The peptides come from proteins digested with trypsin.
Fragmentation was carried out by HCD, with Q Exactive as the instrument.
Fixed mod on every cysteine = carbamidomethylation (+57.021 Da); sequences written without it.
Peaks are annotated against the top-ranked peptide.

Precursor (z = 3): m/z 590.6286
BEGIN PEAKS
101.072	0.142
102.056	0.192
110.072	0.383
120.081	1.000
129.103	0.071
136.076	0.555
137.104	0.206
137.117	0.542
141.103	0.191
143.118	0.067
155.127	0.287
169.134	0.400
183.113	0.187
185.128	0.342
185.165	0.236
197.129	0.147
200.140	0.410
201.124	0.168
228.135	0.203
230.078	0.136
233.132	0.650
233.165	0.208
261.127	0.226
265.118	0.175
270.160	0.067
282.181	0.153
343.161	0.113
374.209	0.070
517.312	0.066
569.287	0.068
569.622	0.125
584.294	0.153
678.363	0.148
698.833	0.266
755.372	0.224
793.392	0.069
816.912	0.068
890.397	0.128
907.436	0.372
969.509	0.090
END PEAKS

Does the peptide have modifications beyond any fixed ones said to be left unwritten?
Yes, namely oxidation on M1, a heavy SILAC label on R12 and a heavy SILAC label on K14.

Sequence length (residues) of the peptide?
The peptide has 14 residues.

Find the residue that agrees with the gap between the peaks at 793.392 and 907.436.
That is a gap of 114.044, so it matches asparagine (N) (residue mass 114.043).

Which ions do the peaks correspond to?
y1 +K[Label:13C(6)15N(2)] 155.127
y5 678.363
y6 +D 793.392
y7 +N 907.436
y9^2 +FL 584.294
y11^2 +ND 698.833
y12^2 +L 755.372
b2 +M[Oxidation]L 261.127
b3 +L 374.209
y1-H2O 137.117
b2-CH4SO 197.129
a2 233.132
internal LND 343.161
Q immonium 101.072
F immonium 120.081

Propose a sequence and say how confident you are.
M[Oxidation]LLNDFLNDQNR[Label:13C(6)15N(4)]DK[Label:13C(6)15N(2)], firm, 99%

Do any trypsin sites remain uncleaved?
Zero missed sites.

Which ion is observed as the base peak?
Assignment for m/z 120.081: F immonium, i.e. the immonium ion of phenylalanine.